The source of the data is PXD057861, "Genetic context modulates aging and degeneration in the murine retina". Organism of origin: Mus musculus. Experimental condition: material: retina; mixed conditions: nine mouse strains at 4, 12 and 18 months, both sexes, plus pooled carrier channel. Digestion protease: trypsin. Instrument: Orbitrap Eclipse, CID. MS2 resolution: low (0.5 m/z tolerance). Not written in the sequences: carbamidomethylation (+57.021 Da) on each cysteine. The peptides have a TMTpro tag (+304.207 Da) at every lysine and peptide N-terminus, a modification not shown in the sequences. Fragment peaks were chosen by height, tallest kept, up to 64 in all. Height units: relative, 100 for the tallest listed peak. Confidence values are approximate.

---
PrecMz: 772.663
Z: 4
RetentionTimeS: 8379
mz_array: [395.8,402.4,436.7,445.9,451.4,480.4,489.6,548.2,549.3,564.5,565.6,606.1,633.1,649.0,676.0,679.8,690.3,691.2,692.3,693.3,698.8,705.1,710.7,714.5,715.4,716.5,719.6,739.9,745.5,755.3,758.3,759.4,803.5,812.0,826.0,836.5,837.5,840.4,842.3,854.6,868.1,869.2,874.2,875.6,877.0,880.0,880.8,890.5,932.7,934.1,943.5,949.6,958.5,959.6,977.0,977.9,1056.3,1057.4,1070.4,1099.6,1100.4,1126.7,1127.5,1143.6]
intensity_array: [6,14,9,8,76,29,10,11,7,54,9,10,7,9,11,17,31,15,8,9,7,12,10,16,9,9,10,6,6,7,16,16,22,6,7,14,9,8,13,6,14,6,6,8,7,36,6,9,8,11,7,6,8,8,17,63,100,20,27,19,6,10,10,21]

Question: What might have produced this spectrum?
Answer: AAEGGLSSPEFSELCIWLGSQIK
Assignment confidence: 99%

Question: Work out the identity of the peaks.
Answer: 1056.3 (y15++), 451.4 (y1+), 564.5 (y2+), 690.3 (b5+), 1070.4 (b17++), 803.5 (b6+), 1099.6 (y16++), 977.0 (b16++), 691.2 (b5+ 13C), 836.5 (y5+), 705.1 (y9++), 676.0 (b11++), 1126.7 (b18++), 719.6 (b12++), 565.6 (y2+ 13C), 837.5 (y5+ 13C), 890.5 (b7+), 959.6 (b8-H2O+), 840.4 (b14++), 932.7 (y6-NH3+), 826.0 (y11++), 949.6 (y6+)

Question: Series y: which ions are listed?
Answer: y1, y2, y5, y6, y9, y11, y15 and y16.

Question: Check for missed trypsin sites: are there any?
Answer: No, none.

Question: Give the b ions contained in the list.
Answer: b5, b6, b7, b11, b12, b14, b16, b17 and b18.